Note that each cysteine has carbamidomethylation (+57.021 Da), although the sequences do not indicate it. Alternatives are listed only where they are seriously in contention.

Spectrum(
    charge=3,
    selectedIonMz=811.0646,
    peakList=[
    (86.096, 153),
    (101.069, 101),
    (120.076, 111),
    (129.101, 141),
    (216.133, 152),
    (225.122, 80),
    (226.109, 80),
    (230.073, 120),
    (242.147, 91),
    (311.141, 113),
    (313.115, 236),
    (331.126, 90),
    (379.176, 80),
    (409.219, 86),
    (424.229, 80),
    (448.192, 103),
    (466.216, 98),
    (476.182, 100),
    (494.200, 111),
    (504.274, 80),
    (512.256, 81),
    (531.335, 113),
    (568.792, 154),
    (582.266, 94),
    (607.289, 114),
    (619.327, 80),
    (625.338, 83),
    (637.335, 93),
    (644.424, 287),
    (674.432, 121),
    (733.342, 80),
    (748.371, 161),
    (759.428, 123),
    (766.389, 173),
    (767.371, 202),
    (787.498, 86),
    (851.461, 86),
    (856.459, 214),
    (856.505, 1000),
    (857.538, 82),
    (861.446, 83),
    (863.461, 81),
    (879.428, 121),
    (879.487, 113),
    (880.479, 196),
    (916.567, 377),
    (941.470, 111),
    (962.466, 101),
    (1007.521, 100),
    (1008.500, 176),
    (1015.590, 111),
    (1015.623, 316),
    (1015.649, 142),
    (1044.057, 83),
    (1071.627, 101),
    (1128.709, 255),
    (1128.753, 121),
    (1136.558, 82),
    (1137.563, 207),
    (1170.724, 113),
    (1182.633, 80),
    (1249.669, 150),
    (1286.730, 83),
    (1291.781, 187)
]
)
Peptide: MSNIYESAANTLGIFNSPCLTK, 0.60
Peaks accounted for: y10 = 1136.558, y10^2+ = 568.792, y11 = 1249.669, y11^2+ = 625.338, y1-H2O = 129.101, imm. L/I = 86.096

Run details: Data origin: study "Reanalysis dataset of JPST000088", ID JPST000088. The biological material was derived from Homo sapiens. The peptides come from proteins digested with trypsin. What were the spectra measured on? TripleTOF 5600.